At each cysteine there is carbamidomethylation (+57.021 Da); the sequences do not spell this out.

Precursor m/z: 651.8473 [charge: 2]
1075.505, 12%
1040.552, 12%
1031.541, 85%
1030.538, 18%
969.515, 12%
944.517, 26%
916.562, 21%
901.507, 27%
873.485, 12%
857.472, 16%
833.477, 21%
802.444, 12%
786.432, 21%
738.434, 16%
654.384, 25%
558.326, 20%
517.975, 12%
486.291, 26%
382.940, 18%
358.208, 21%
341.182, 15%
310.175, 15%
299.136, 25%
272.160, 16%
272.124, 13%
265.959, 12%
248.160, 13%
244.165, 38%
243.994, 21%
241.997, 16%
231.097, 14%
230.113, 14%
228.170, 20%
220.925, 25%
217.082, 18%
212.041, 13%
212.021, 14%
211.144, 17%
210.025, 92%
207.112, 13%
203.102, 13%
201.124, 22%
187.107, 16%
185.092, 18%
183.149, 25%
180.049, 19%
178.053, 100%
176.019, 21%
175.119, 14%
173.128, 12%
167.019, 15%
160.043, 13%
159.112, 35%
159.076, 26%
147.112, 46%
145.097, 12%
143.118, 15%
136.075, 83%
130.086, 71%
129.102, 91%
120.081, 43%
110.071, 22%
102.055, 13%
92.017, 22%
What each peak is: 129.102: y1-H2O | 130.086: y1-NH3 | 147.112: y1 | 159.076: b2 | 244.165: y2 | 272.160: b3 | 341.182: b4-H2O | 358.208: y3 | 786.432: y7 | 857.472: y8 | 1031.541: y10
Proposed sequence: TGISSASDLLNPK
Probability: 99%
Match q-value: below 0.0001

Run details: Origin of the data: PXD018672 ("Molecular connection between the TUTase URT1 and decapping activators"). The sample originates from Arabidopsis thaliana. Digest: trypsin.